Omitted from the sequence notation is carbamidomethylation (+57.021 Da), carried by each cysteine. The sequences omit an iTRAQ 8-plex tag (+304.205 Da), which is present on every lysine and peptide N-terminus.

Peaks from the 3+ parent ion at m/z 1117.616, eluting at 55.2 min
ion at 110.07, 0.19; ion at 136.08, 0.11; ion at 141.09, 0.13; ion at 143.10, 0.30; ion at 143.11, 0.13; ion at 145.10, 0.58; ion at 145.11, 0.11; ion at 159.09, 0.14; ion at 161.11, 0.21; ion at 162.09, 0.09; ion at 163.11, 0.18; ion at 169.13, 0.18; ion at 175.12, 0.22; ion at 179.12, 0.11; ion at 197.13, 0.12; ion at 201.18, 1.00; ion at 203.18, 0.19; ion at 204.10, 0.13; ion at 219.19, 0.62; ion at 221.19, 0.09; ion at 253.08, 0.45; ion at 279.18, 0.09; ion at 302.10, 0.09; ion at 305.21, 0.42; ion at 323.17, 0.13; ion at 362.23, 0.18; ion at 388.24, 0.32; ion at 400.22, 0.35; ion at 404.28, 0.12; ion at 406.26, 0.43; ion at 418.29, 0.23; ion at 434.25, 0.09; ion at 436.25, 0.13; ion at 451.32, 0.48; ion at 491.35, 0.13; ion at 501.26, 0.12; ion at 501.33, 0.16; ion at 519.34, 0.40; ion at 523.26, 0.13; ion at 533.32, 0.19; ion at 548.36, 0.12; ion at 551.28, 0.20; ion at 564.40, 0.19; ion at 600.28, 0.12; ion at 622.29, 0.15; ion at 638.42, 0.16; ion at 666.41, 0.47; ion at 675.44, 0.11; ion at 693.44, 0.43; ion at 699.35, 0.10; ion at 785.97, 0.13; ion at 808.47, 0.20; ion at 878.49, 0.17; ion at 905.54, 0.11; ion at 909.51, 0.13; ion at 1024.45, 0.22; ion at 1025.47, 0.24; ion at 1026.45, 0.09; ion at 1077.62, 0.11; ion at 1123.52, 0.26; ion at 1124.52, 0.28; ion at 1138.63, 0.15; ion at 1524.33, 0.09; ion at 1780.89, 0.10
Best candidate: TIFPDFLKPETATWWTN(deam)ELK - confident
PTMs: deamidation on N17 | Molecular formula: C138[13C]21H240N33[15N]3O42 | Calculated monoisotopic mass: 3349.8366 Da | Bonds covered: 11 of 19 | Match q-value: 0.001 | Measured neutral mass: 3349.826 Da
Matched peaks:
451.32,y1
564.40,y2
693.44,y3
808.47,y4
909.51,y5
1780.89,y12
406.26,b1
519.34,b2
666.41,b3
878.49,b5
1138.63,b7
785.97,b8 2+
675.44,y3-H2O
501.33,b2-H2O
491.35,a2
638.42,a3
905.54,internal-PDFLK
159.09,W immonium

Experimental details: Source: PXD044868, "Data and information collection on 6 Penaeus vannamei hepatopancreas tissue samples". The origin of the sample is Penaeus vannamei. Recorded for this sample: material: hepatopancreas; treatment: white spot syndrome virus infection; time: 12 h post infection. Proteins were proteolysed with trypsin. Spectrometer: Q Exactive HF.